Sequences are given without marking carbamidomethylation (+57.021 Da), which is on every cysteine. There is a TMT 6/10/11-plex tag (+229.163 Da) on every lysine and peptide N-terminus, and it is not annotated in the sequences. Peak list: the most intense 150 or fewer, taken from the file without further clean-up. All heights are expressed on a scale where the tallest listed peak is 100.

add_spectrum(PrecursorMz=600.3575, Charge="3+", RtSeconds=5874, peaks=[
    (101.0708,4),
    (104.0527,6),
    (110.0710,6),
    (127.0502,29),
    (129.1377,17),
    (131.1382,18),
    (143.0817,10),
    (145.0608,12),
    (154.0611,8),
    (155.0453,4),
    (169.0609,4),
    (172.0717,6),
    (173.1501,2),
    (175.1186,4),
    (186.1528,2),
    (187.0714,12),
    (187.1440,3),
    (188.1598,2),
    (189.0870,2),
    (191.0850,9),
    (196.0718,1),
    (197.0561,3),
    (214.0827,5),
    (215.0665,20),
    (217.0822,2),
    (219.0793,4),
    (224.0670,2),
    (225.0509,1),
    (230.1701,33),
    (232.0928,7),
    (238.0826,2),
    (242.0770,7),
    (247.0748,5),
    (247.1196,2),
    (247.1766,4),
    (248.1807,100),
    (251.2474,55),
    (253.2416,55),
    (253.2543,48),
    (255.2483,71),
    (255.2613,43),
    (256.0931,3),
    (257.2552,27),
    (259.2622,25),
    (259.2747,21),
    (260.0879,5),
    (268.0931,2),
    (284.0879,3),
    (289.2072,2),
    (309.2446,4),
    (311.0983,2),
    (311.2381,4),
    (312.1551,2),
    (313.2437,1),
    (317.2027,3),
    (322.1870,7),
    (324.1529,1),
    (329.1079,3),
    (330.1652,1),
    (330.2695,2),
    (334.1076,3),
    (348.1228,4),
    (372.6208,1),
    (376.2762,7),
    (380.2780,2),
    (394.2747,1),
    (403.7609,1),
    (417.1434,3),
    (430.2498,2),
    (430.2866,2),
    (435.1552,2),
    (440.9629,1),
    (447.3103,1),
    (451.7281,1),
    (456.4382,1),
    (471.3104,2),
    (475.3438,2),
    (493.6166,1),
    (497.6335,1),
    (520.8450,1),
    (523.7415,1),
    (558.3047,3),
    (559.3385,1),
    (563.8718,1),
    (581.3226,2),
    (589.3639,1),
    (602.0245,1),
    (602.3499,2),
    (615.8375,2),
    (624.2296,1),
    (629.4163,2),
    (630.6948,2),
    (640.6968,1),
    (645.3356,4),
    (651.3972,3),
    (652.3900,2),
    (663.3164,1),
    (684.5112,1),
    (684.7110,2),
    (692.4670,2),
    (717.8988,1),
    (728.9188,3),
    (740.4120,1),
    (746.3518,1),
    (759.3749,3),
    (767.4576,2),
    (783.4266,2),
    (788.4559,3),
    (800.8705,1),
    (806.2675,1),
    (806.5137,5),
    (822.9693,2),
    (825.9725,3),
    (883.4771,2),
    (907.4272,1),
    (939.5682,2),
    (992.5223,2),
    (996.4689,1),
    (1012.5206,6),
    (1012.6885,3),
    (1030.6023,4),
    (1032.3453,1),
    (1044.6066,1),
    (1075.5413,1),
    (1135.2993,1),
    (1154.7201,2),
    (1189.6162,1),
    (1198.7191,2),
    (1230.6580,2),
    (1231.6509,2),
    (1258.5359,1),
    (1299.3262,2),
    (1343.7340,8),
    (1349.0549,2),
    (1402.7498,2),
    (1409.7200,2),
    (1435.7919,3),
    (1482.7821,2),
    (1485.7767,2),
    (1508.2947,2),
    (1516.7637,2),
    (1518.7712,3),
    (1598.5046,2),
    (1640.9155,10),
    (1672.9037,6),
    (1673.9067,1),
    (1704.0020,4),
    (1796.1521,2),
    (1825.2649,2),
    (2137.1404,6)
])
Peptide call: SLKPGVNPPEFR (more likely than not, 75%)
Observed mass: 1798.051 Da
Interpreted peaks: 175.1186 (y1), 322.1870 (y2), 645.3356 (y5), 759.3749 (y6), 1012.5206 (y9), 317.2027 (b1), 430.2866 (b2), 394.2747 (b3^2+), 471.3104 (b5^2+), 520.8450 (b6^2+), 1154.7201 (b7), 289.2072 (a1), 230.1701 (cleaved tag), 129.1377 (reporter), 131.1382 (reporter)

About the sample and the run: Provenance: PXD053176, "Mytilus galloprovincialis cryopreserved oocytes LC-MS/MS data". The biological material was derived from Mytilus galloprovincialis. Sample details: material: oocytes; multiplexed conditions: seawater control, DMSO 1.5 M, ethylene glycol 1.5 M, each cryoprotectant with flash freezing or monitored slow freezing; fraction: 6. Proteolysis was carried out with trypsin. Analysis was carried out on LTQ Orbitrap Elite.